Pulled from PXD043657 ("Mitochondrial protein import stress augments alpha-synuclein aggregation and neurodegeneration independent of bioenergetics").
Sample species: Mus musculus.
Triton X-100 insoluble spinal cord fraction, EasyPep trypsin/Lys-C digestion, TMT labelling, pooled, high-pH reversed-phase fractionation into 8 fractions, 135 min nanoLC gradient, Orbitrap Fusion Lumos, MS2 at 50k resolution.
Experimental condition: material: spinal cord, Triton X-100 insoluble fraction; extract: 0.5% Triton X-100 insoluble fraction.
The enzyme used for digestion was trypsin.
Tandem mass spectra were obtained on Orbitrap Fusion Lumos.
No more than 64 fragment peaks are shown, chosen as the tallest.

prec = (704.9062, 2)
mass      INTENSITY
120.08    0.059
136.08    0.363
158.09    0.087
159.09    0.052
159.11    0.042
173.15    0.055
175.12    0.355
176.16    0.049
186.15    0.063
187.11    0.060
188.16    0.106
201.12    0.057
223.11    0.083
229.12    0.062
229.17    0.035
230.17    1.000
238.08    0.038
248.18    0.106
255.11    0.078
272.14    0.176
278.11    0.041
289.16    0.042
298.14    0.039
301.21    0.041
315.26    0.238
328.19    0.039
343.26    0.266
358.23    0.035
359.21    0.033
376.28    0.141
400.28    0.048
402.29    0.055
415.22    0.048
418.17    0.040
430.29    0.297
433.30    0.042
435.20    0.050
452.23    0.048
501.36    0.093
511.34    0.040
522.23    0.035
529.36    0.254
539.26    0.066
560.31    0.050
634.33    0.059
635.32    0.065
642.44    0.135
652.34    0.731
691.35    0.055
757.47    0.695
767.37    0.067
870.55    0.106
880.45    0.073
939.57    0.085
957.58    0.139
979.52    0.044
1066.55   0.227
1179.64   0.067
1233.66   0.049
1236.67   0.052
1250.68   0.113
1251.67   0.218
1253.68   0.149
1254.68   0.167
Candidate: [+229.1629]-LSVLDLSYNR, 99%
PTMs: a TMT 6/10/11-plex tag on the N-terminus
Formula: C60[13C]4H106N15[15N]O19
Monoisotopic mass: 1407.7925 Da
Explained intensity: 75%
Protein match: Monocyte differentiation antigen CD14 (Cd14, P10810)
Protein positions: 293-302
Organism: Mus musculus
Residues the ladder does not order: none
Peaks accounted for: imm Y = 136.08, y1-NH3 = 158.09, int(SV-CO) = 159.11, y1 = 175.12, int(SV) = 187.11, int(LS) = 201.12, int(LD) = 229.12, cleaved tag = 230.17, y2-NH3 = 272.14, int(YN) = 278.11, y2 = 289.16, a1 = 315.26, int(VLD) = 328.19, b1 = 343.26, a2 = 402.29, int(SVLD) = 415.22, b2 = 430.29, y3-NH3 = 435.20, y3 = 452.23, a3 = 501.36, b3-H2O = 511.34, y4-NH3 = 522.23, b3 = 529.36, y4 = 539.26, y5-H2O = 634.33, y5-NH3 = 635.32, b4 = 642.44, y5 = 652.34, b5 = 757.47, y6 = 767.37, b6 = 870.55, y7 = 880.45, b7-H2O = 939.57, b7 = 957.58, y8 = 979.52, y9 = 1066.55